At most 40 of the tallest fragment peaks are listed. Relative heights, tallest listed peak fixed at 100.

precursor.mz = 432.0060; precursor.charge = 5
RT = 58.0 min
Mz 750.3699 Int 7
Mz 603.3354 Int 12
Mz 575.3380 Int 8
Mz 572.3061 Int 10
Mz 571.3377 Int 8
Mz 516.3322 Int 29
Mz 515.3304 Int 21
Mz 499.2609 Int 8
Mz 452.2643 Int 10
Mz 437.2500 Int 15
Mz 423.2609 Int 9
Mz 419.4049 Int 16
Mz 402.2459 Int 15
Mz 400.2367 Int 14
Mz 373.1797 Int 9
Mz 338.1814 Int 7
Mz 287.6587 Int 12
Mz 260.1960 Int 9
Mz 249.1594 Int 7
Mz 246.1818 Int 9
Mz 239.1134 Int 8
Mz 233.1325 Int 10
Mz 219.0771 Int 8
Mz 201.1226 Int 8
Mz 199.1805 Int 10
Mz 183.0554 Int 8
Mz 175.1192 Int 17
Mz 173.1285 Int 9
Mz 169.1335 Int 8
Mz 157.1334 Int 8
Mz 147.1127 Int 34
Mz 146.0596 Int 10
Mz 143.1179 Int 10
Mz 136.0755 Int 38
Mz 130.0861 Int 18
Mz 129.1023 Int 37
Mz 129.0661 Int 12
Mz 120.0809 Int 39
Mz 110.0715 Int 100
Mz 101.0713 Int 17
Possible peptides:
1. HTVVHLAC[+57.0215]M[+15.9949]C[+57.0215]HSFHYIK | highly likely
Chemical formula: C95H142N28O24S3
Calculated mass: 2154.9914 Da
Error: +1.0 ppm
Explained intensity: 53%
Bonds covered: 7 of 16
Protein's organism: Mus musculus
Precursor neutral mass: 2154.994 Da
Residues whose order the peaks leave open: H1-T2, L6-H14
Interpreted peaks:
  147.11 y1
  260.20 y2
  423.26 y3
  239.11 b2
  338.18 b3
  437.25 b4
  287.66 b5²⁺
  129.10 y1-H2O
  130.09 y1-NH3
  173.13 int TV-CO
  201.12 int TV
  110.07 immonium H
  120.08 immonium F
  136.08 immonium Y

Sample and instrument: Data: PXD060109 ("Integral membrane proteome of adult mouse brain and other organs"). Derived from Mus musculus. Enzymatic digestion was performed using trypsin.